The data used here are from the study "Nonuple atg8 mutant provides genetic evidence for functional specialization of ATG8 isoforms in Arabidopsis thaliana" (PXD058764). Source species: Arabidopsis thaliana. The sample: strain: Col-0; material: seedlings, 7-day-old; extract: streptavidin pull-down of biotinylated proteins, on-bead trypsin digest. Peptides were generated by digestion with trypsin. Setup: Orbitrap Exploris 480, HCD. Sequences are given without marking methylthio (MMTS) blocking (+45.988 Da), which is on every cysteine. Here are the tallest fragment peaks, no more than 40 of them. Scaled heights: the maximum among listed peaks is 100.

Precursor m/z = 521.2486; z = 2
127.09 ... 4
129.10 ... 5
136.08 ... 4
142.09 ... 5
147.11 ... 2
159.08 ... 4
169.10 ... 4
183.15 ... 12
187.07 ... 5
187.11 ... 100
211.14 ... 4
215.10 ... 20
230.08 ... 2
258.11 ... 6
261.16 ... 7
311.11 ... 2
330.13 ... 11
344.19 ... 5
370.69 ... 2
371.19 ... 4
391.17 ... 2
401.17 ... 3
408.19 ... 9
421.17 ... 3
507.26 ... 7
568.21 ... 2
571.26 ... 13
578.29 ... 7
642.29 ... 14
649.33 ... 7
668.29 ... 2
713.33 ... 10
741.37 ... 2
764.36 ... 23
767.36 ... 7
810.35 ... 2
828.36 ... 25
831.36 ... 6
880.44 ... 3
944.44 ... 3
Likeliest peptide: PLYGM[Oxidation]TTDK
P(correct): 80%
Labelled peaks:
| m/z | ion |
|---|---|
| 129.10 | y1-H2O |
| 136.08 | imm(Y) |
| 147.11 | y1 |
| 183.15 | a2 |
| 211.14 | b2 |
| 668.29 | y6 |
| 767.36 | y7-CH4SO |
| 831.36 | y7 |
| 880.44 | y8-CH4SO |
| 944.44 | y8 |